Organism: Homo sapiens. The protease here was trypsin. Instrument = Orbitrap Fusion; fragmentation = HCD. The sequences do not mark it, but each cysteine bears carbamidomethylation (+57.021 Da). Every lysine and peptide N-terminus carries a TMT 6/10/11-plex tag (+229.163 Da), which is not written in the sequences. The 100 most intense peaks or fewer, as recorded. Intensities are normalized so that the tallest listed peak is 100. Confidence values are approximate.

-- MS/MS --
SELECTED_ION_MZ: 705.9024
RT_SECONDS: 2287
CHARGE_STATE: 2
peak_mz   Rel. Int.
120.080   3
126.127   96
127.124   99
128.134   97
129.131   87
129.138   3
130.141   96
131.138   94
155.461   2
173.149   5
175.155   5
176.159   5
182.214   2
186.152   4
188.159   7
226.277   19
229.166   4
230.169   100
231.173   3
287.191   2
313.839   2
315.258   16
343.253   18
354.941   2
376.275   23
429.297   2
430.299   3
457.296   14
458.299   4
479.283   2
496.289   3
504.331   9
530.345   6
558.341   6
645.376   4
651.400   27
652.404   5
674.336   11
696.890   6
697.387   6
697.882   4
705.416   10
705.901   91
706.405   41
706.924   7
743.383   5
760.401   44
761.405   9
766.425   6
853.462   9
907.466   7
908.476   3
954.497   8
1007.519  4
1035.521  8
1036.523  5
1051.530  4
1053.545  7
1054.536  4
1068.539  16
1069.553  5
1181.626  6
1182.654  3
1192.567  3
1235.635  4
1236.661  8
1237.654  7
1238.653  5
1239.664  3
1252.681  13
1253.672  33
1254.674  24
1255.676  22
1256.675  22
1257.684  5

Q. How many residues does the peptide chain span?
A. Peptide length = 8 residues.

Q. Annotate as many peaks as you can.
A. 376.275 [y1] | 504.331 [y2] | 651.400 [y3] | 766.425 [y4] | 853.462 [y5] | 954.497 [y6] | 1068.539 [y7] | 343.253 [b1] | 457.296 [b2] | 558.341 [b3] | 645.376 [b4] | 760.401 [b5] | 907.466 [b6] | 1035.521 [b7] | 1051.530 [y7-17] | 743.383 [b5-17] | 315.258 [a1] | 429.297 [a2] | 530.345 [a3] | 696.890 [prec-18^2] | 705.901 [prec^2] | 120.080 [F immonium] | 230.169 [intact tag] | 126.127 [reporter] | 127.124 [reporter] | 128.134 [reporter] | 129.131 [reporter] | 129.138 [reporter] | 130.141 [reporter] | 131.138 [reporter] | 231.173 [intact tag+i] | 458.299 [b2+i] | 652.404 [y3+i] | 697.387 [prec-18^2+i] | 706.405 [prec^2+i] | 761.405 [b5+i] | 908.476 [b6+i] | 1036.523 [b7+i]

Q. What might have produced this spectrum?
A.
1. LNTSDFQK | 99%